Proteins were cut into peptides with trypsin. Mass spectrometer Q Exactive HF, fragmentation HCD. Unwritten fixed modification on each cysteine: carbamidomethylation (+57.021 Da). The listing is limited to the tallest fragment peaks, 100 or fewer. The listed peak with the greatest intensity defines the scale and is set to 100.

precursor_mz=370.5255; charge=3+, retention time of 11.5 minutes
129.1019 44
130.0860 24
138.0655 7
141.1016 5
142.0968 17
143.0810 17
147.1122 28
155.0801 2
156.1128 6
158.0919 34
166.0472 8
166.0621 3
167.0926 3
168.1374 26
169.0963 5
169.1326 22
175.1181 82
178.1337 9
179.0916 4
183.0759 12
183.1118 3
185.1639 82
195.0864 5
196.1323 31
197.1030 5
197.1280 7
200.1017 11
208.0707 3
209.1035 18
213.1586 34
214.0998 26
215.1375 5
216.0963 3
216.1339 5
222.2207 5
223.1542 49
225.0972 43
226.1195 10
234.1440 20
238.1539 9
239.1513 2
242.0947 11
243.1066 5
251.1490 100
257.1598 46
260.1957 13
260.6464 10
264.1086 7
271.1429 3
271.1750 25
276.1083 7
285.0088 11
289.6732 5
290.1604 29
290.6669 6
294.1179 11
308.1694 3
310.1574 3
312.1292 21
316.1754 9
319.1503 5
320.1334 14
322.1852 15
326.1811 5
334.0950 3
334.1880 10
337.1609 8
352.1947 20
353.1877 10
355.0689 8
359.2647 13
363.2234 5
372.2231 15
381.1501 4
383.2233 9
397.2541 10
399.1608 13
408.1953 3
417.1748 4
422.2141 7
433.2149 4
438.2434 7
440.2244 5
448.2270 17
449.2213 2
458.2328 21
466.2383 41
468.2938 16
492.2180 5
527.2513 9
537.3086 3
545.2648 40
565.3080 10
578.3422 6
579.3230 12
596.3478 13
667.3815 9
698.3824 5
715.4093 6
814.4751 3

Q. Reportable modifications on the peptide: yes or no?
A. No, nothing to report.

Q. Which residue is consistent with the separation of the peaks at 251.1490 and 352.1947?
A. Measured gap 101.0457 versus residue mass 101.0477: a match to threonine (T).

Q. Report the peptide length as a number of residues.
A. 10 residues.

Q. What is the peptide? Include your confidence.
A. HLTNVSSHSK (high, 99%)

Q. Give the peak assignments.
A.
y1 +K: 147.11
y2 +S: 234.14
y4 +SH: 458.23
y5 +S: 545.26
b2 +HL: 251.15
b3 +T: 352.19
b4 +N: 466.24
b5 +V: 565.31
y1-H2O: 129.10
y1-NH3: 130.09
y2-H2O: 216.13
y3-H2O: 353.19
y4-H2O: 440.22
y5-H2O: 527.25
b3-H2O: 334.19
b4-H2O: 448.23
a2: 223.15
a4: 438.24
a5: 537.31
internal-SSH-H2O: 294.12
internal-SSH: 312.13
internal-SSHS: 399.16

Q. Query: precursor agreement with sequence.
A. With a calculated m/z of 370.5281, the error comes to -7.1 ppm.

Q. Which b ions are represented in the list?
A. b2, b3, b4 and b5.

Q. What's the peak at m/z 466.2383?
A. The identity of the m/z 466.2383 peak is b4: the first 4 residues (HLTN), charge 1+.